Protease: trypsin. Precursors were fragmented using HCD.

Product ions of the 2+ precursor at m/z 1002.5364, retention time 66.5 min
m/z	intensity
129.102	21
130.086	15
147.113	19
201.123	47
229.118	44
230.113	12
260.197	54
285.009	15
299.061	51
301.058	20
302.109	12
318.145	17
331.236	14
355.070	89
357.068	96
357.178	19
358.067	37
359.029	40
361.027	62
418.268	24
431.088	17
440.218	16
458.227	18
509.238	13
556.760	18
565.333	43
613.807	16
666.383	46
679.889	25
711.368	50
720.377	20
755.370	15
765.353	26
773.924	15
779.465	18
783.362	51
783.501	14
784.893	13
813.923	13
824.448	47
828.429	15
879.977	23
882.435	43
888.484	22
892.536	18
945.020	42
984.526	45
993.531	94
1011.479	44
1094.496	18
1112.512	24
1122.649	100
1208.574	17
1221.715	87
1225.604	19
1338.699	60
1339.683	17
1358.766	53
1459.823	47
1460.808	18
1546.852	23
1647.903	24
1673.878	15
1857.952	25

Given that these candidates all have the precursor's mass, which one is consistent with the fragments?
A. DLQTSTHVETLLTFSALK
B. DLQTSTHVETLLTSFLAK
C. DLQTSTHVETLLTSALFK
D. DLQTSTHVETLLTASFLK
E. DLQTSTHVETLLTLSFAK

Best fit: A
Matching the b and y ions to the spectrum gives 31 for A, 29 for B, 28 for C, 29 for D and 28 for E.

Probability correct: 99%
Explained peaks: y1-H2O at 129.102; y1-NH3 at 130.086; y1 at 147.113; a2 at 201.123; b2 at 229.118; int. QT at 230.113; y2 at 260.197; y3 at 331.236; b3 at 357.178; y4 at 418.268; b4-H2O at 440.218; b4 at 458.227; b10++ at 556.760; y5 at 565.333; y6 at 666.383; y12++ at 679.889; b13-H2O++ at 711.368; b13++ at 720.377; a7 at 755.370; b7-H2O at 765.353; y14++ at 773.924; y7 at 779.465; b7 at 783.362; b14-H2O++ at 784.893; y15++ at 824.448; b15-H2O++ at 828.429; y16-NH3++ at 879.977; b8 at 882.435; y16++ at 888.484; y8 at 892.536; y17++ at 945.020; prec-H2O++ at 993.531; b9 at 1011.479; b10-H2O at 1094.496; b10 at 1112.512; y10 at 1122.649; b11-NH3 at 1208.574; y11 at 1221.715; b11 at 1225.604; b12 at 1338.699; y12 at 1358.766; y13 at 1459.823; y14 at 1546.852; y15 at 1647.903; b17 at 1857.952